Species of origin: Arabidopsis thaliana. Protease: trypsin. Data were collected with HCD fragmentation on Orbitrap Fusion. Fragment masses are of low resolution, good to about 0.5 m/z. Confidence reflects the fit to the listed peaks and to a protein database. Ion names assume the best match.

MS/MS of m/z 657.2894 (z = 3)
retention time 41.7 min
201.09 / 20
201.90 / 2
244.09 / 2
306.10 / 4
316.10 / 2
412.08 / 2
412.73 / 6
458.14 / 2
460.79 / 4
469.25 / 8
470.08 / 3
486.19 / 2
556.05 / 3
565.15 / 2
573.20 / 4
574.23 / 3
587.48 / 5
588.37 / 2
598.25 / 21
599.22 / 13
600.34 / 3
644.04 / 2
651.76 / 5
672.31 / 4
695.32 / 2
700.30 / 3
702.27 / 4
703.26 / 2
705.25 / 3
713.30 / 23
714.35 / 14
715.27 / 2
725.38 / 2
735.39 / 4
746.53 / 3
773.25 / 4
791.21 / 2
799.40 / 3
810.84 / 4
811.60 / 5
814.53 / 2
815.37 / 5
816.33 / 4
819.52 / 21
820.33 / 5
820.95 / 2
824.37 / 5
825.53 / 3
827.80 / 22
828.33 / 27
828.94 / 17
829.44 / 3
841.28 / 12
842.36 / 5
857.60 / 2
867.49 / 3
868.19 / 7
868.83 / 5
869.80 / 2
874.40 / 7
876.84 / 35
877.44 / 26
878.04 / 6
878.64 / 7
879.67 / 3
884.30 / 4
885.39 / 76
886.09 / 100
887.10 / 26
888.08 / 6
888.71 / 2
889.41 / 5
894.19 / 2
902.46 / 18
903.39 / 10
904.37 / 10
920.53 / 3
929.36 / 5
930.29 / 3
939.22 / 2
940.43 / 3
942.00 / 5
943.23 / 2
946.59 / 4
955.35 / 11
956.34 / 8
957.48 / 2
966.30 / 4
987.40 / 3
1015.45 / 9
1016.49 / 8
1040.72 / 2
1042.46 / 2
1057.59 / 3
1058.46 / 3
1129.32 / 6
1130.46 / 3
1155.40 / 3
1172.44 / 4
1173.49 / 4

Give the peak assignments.
306.10: y2 +MR, 469.25: y3 +Y, 598.25: y4 +E, 713.30: y5 +D, 841.28: y6 +Q, 955.35: y7 +N, 799.40: y12 2+, 828.33: y13 2+ +G, 885.39: y14 2+ +D, 942.00: y15 2+ +L, 201.09: b2 +SL, 316.10: b3 +D, 773.25: b7, 902.46: b8 +E, 1015.45: b9 +L, 876.84: y14-H2O 2+ or y14-NH3 2+, 470.08: y3 M+1, 842.36: y6 M+1, 903.39: b8 M+1, 956.34: y7 M+1

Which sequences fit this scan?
{"SLDGERDELNQDEYMR": "99%"}

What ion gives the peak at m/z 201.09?
m/z 201.09 corresponds to b2, i.e. the first 2 residues (SL), charge 1+.

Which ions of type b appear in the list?
b2, b3, b7, b8 and b9.